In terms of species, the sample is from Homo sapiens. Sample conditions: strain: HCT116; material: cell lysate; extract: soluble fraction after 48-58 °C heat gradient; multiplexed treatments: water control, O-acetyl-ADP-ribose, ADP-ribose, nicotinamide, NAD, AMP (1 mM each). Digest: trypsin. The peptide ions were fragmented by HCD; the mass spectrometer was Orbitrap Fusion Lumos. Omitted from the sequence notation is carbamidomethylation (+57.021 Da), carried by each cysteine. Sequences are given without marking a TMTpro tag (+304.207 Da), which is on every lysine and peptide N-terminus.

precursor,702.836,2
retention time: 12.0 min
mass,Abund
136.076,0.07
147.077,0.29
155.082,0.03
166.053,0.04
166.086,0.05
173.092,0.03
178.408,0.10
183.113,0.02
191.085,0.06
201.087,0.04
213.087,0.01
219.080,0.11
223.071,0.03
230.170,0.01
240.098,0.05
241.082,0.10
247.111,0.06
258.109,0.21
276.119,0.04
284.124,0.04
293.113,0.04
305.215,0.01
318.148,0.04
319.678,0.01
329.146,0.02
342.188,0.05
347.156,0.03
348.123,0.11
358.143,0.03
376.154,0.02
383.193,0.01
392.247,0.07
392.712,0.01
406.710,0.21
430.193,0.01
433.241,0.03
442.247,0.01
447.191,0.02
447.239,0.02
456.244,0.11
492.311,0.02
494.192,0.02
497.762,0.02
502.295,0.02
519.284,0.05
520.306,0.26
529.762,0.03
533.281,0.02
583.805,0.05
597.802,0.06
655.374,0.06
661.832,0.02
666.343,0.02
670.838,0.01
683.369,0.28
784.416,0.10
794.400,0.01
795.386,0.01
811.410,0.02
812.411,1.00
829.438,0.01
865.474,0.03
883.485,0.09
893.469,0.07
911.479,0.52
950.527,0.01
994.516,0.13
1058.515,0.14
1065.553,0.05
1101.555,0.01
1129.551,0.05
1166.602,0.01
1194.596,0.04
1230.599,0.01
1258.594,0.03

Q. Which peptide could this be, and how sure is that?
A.
1) SQYEVM[+15.9949]AEQ	99%

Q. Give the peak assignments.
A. 147.077: y1+ | 276.119: y2+ | 347.156: y3+ | 494.192: y4+ | 392.247: b1+ | 520.306: b2+ | 683.369: b3+ | 812.411: b4+ | 911.479: b5+ | 1058.515: b6+ | 1129.551: b7+ | 1258.594: b8+ | 258.109: y2-H2O+ | 329.146: y3-H2O+ | 430.193: y4-CH4SO+ | 502.295: b2-H2O+ | 666.343: b3-NH3+ | 794.400: b4-H2O+ | 795.386: b4-NH3+ | 893.469: b5-H2O+ | 994.516: b6-CH4SO+ | 1065.553: b7-CH4SO+ | 1194.596: b8-CH4SO+ | 492.311: a2+ | 655.374: a3+ | 784.416: a4+ | 883.485: a5+ | 1101.555: a7+ | 1230.599: a8+ | 670.838: prec-CH4SO++ | 173.092: internal-AE-CO | 191.085: internal-M[+15.9949]A-CO | 201.087: internal-AE | 219.080: internal-M[+15.9949]A | 247.111: internal-VM[+15.9949] | 293.113: internal-YE | 318.148: internal-VM[+15.9949]A | 348.123: internal-M[+15.9949]AE | 358.143: internal-EVM[+15.9949]-H2O | 376.154: internal-EVM[+15.9949] | 447.191: internal-EVM[+15.9949]A | 136.076: imm Y | 305.215: tag ion